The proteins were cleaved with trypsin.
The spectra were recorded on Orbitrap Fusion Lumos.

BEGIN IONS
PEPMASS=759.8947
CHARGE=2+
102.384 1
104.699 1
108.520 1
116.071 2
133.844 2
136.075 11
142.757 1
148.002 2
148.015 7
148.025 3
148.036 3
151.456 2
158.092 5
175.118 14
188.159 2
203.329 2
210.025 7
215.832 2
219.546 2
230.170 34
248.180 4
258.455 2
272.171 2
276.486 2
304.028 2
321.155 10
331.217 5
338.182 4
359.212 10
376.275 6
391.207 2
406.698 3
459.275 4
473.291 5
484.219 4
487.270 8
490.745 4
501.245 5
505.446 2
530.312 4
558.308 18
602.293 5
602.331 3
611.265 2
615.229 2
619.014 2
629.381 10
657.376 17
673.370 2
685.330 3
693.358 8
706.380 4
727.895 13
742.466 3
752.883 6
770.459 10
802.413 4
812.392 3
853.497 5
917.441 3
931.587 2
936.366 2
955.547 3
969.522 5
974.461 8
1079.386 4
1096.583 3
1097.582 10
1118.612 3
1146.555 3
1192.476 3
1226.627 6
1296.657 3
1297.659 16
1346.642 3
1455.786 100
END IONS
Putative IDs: {"[TMT6plex]-EQAVLM[Oxidation]TYYR": "confident, 99%"}
Mods: a TMT 6/10/11-plex tag on the N-terminus and oxidation on M6
Mass error: -0.2 ppm
Explained intensity: 42%
Cleavages seen: 9 of 9
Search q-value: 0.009
Observed mass: 1517.775 Da
Residues the ladder does not order: none
Fragment matches: 175.118 -> y1 | 338.182 -> y2 | 501.245 -> y3 | 602.293 -> y4 | 359.212 -> b1 | 487.270 -> b2 | 558.308 -> b3 | 657.376 -> b4 | 770.459 -> b5 | 158.092 -> y1-NH3 | 321.155 -> y2-NH3 | 484.219 -> y3-NH3 | 685.330 -> y5-CH4SO | 1096.583 -> y9-CH4SO | 853.497 -> b6-CH4SO | 331.217 -> a1 | 459.275 -> a2 | 530.312 -> a3 | 629.381 -> a4 | 742.466 -> a5 | 727.895 -> precursor-CH4SO²⁺ | 136.075 -> immonium Y | 230.170 -> intact tag